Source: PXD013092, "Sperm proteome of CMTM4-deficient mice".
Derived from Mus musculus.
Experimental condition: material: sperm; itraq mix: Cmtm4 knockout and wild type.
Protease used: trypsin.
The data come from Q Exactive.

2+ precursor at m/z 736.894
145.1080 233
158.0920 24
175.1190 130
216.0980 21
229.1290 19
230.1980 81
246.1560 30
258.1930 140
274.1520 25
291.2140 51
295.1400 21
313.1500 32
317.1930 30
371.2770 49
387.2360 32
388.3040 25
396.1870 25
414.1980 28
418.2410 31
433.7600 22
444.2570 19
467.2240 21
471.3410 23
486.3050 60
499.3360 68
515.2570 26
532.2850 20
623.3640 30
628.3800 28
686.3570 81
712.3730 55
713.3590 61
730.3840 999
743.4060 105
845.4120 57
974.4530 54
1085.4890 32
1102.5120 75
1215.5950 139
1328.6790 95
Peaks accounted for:
- tag ion, 145.1080
- y(1)-17, 158.0920
- y(1), 175.1190
- int TN, 216.0980
- y(2)-17, 229.1290
- a(1), 230.1980
- y(2), 246.1560
- b(1), 258.1930
- int PTN-18, 295.1400
- int PTN, 313.1500
- y(3), 317.1930
- b(2), 371.2770
- int PTNT, 414.1980
- y(4), 418.2410
- a(3), 471.3410
- b(3), 499.3360
- y(5)-17, 515.2570
- y(5), 532.2850
- b(4), 628.3800
- y(7)-18, 712.3730
- y(7)-17, 713.3590
- y(7), 730.3840
- b(5), 743.4060
- y(8), 845.4120
- y(9), 974.4530
- y(10)-17, 1085.4890
- y(10), 1102.5120
- y(11), 1215.5950
Interpretation: [+144.1021]-ILQEDPTNTAAR
Assignment confidence: 99%
Alternative assignments: nothing close
PTMs: an iTRAQ 4-plex tag on the N-terminus
Elemental formula: C59[13C]3H105N18[15N]O22
Calculated mass: 1471.7753 Da
Matched intensity: 84%
Backbone bonds with an ion: 10 of 11
Source protein: ER membrane protein complex subunit 2 (Emc2, Q9CRD2)
Residues: 113-124
Organism: Mus musculus
Neutral mass: 1471.773 Da